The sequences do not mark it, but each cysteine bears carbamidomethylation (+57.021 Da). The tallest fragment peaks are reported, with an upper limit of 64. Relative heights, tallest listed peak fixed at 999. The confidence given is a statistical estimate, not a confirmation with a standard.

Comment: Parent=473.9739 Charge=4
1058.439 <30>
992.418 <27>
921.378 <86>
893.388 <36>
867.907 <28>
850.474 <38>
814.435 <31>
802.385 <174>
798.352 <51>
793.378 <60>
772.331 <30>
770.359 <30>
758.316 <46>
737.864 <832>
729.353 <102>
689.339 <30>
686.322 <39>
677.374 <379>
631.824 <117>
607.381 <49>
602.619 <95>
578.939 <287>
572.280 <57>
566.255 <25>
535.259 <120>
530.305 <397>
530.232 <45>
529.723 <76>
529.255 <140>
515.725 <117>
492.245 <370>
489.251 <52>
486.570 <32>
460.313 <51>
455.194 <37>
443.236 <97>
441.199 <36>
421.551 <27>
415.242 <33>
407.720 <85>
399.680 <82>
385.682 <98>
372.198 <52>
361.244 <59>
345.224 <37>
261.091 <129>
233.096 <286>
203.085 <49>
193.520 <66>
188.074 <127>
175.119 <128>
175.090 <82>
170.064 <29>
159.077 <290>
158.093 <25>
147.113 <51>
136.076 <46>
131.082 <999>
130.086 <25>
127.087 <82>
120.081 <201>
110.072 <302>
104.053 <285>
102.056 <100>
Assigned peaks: 175.119 y1 +R; 345.224 y3 +AV; 530.305 y5 +GQ; 677.374 y6 +F; 814.435 y7 +H; 407.720 y7^2; 489.251 y8^2 +Y; 631.824 y10^2 +RE; 421.551 y10^3; 689.339 y11^2 +D; 737.864 y12^2 +P; 492.245 y12^3; 802.385 y13^2 +E; 535.259 y13^3; 867.907 y14^2 +M; 578.939 y14^3; 602.619 y15^3 +A; 159.077 b2 +SA; 455.194 b11^3; 158.093 y1-NH3; 729.353 y12-NH3^2; 793.378 y13-H2O^2; 131.082 a2; 175.090 int AM-CO; 203.085 int AM; 233.096 int ME-CO; 261.091 int ME; 798.352 int PDREYH; 102.056 Imm-E; 104.053 Imm-M; 110.072 Imm-H; 120.081 Imm-F; 136.076 Imm-Y
Peptide: SAMEPDREYHFGQAVR
Est. probability: 99%
PTMs: none | Theoretical neutral mass: 1891.8635 Da | Taxon: Homo sapiens | Precursor neutral mass: 1891.866 Da | Order not shown by the fragments: R7-E8, G12-Q13, A14-V15

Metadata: Sample organism: Homo sapiens. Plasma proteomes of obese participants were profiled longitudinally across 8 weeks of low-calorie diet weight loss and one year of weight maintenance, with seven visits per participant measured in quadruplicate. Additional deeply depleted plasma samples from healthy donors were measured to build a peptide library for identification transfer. Experimental condition: material: blood plasma. Method used for fragmentation: HCD.